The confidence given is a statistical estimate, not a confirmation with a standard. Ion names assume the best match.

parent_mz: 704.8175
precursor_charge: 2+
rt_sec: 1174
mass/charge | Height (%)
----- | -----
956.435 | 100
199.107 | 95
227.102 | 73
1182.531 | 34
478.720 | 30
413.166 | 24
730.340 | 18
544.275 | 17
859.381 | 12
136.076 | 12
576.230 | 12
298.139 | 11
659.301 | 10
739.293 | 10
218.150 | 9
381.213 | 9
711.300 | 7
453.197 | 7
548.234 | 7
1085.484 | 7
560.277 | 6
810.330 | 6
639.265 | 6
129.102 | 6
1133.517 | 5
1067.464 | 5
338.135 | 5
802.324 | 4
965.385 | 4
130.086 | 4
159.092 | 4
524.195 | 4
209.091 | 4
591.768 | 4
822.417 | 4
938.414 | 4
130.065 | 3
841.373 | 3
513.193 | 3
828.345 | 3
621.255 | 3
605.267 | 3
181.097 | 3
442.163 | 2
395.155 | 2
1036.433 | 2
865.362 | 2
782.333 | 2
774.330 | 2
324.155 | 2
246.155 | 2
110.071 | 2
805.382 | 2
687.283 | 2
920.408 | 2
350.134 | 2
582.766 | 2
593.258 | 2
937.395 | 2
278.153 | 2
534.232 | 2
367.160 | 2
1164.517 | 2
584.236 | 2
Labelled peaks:
- y1-H2O, 129.10
- y1-NH3, 130.09
- immonium Y, 136.08
- a2, 199.11
- b2-H2O, 209.09
- y2, 218.15
- b2, 227.10
- internal PEA, 298.14
- b3, 324.16
- internal ADY, 350.13
- y3, 381.21
- internal PEAD, 413.17
- internal DYY, 442.16
- b4, 453.20
- y8^2, 478.72
- internal ADYY, 513.19
- y9-H2O^2, 534.23
- y4, 544.28
- internal PEADY, 576.23
- y10-H2O^2, 582.77
- y10^2, 591.77
- internal PEPEAD, 639.27
- y5, 659.30
- y6, 730.34
- internal PEADYY, 739.29
- y7-H2O, 841.37
- y7, 859.38
- b8, 865.36
- y8, 956.44
- y9-H2O, 1067.46
- y9, 1085.48
- y10-H2O, 1164.52
- y10, 1182.53
Leading candidate: PEPEPEADYYAK (high)
Mods: none
Chemical formula: C64H89N13O23
Calculated monoisotopic mass: 1407.6194 Da
Precursor error: +0.7 ppm
Share of listed intensity explained: 84%
Bonds covered: 9 of 11
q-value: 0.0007
Specificity: one end was not made by the enzyme

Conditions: The sample was prepared from Mus musculus. The sample: strain: HEK293T; material: immunoprecipitate from cells. Digested with trypsin. Mass spectrometer Orbitrap Fusion Lumos, fragmentation HCD.